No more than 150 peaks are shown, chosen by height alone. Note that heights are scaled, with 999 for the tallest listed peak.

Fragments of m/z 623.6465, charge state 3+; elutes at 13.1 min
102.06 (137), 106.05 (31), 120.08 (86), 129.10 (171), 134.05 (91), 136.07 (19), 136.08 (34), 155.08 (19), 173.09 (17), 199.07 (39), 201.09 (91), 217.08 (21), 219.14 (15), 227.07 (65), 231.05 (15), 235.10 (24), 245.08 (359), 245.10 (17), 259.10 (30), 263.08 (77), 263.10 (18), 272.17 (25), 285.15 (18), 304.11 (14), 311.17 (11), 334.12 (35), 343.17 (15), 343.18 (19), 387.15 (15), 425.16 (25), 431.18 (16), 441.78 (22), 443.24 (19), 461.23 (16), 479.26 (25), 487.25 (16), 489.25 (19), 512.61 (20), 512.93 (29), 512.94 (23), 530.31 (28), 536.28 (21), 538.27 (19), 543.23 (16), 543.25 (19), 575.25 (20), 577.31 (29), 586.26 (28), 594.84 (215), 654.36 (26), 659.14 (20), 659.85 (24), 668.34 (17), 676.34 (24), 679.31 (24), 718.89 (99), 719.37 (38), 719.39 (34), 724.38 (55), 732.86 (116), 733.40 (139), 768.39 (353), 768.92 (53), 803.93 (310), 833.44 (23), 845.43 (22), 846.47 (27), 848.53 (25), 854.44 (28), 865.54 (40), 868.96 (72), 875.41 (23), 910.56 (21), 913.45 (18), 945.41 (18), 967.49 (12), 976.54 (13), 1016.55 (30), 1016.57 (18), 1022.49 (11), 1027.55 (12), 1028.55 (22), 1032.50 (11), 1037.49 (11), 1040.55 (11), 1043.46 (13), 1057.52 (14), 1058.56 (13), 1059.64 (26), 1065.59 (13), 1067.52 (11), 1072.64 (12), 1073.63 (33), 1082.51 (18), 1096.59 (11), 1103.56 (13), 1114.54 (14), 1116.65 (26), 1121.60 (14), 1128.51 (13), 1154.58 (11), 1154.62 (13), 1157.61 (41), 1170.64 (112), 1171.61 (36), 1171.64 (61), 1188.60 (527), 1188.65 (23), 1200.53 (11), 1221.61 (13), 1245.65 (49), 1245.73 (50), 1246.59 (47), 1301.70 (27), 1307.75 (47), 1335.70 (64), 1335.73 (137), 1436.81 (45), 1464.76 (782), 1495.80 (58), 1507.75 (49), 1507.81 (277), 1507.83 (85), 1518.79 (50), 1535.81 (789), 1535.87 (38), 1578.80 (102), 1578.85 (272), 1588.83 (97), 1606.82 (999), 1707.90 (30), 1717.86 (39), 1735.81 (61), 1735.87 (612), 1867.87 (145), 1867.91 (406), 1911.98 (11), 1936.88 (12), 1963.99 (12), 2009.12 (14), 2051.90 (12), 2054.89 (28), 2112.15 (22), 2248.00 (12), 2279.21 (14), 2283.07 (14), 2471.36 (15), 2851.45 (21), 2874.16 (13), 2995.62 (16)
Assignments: 134.05 y1; 263.08 y2; 334.12 y3; 343.18 b3; 910.56 b8; 1073.63 b9; 1188.65 b10; 594.84 b10²⁺; 1335.73 b11; 668.34 b11²⁺; 1464.76 b12; 732.86 b12²⁺; 1535.81 b13; 768.39 b13²⁺; 1606.82 b14; 803.93 b14²⁺; 1735.87 b15; 245.08 y2-H2O; 387.15 y4-H2O; 833.44 y14-NH3²⁺; 1170.64 b10-H2O; 1171.61 b10-NH3; 659.85 b11-NH3²⁺; 724.38 b12-NH3²⁺; 1518.79 b13-NH3; 1588.83 b14-H2O; 1717.86 b15-H2O; 102.06 a1; 1507.81 a13; 1578.85 a14; 1707.90 a15; 173.09 int EA-CO; 201.09 int EA; 120.08 Imm-F; 1171.64 b10-H2O isotope
Matches:
1. EGRKVRAIYDFEAAED: 99%
Modifications: none; Formula: C81H125N23O28; Precursor mass error: +6.0 ppm; Explained intensity: 60%; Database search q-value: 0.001; Taxon: Homo sapiens; Residues the ladder does not order: E1-R3, K4-I8

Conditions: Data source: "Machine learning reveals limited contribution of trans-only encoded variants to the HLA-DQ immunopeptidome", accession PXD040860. Sampled organism(s): Homo sapiens. Experimental condition: run type: fraction series; strain: IHW09061; material: HLA-homozygous B lymphoblastoid cells; medium: RPMI with 15% fetal bovine serum and sodium pyruvate; extract: HLA-DQ-bound peptides (SPVL3 antibody affinity eluate); fraction: RP-HPLC fraction 20. The peptides went into the measurement without being digested by a protease. The data come from TripleTOF 5600.